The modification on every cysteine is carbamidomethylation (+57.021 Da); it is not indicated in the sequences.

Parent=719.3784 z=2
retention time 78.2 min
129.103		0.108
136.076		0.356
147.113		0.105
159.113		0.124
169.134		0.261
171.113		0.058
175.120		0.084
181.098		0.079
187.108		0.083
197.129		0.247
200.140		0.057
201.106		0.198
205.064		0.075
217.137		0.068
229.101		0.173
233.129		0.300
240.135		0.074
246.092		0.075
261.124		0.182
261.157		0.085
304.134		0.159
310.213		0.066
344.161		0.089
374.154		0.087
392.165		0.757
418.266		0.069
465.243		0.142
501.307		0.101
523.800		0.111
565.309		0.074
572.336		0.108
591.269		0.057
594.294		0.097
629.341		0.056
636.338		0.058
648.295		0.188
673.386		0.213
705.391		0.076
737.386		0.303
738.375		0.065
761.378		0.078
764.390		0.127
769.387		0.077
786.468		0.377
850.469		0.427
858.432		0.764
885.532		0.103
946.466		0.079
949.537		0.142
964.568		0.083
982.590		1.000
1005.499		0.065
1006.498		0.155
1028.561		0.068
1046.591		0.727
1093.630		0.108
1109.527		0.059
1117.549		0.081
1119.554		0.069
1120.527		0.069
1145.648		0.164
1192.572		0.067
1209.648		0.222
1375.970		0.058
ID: MPYPVITAM(ox)GTLK (very high)
Matched intensity: 53%
Measured neutral mass: 1436.742 Da
Explained peaks:
ion	m/z
y1	147.113
y4	418.266
y6	636.338
y7	737.386
y8	850.469
y9	949.537
y10	1046.591
y10²⁺	523.800
y11	1209.648
b2	229.101
b3	392.165
y1-H2O	129.103
y5-CH4SO	501.307
y6-CH4SO	572.336
y7-CH4SO	673.386
y8-CH4SO	786.468
y10-CH4SO	982.590
b3-H2O	374.154
a2	201.106
internal PVI	310.213
imm. Y	136.076

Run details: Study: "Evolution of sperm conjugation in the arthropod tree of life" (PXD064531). Sample conditions: organism: Cuerna striata; material: spermatostyles (pooled from several males); extract: SDS-PAGE gel slice, in-gel tryptic digest; fraction: gel slice 3. The protease used was trypsin. Recorded on Orbitrap Fusion Lumos.